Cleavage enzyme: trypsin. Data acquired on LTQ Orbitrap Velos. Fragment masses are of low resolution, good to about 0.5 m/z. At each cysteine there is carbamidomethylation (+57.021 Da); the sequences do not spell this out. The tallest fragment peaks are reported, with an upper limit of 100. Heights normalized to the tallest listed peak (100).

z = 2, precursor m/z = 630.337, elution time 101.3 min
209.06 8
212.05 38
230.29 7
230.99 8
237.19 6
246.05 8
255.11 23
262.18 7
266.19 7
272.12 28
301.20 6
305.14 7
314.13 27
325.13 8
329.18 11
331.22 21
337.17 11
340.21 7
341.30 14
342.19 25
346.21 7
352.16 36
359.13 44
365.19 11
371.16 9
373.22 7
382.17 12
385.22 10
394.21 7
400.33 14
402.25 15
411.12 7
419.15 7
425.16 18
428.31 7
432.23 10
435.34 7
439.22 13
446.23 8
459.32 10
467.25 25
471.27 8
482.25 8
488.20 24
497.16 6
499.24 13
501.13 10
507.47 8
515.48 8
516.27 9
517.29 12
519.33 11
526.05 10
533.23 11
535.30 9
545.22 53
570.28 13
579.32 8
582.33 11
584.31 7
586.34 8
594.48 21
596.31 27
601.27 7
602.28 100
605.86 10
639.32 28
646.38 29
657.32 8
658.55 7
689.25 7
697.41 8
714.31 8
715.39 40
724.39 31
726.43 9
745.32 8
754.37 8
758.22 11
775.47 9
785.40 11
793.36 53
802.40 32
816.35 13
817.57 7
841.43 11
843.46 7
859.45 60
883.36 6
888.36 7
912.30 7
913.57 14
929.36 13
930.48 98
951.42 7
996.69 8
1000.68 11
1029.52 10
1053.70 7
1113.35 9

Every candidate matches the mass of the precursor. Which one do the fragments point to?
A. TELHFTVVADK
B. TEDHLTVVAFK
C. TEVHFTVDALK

It is C, TEVHFTVDALK. Matched b and y ions stand at 9 for A, 9 for B and 16 for C.

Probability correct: 99%
Identified fragments:
y3 331.22
y4 446.23
y5 545.22
y6 646.38
y7 793.36
y8 930.48
y9 1029.52
y9²⁺ 515.48
b2 230.99
b4 467.25
b6 715.39
b8 929.36
y4-H2O 428.31
y7-H2O 775.47
b5-H2O 596.31
b6-H2O 697.41
a4 439.22
a5 586.34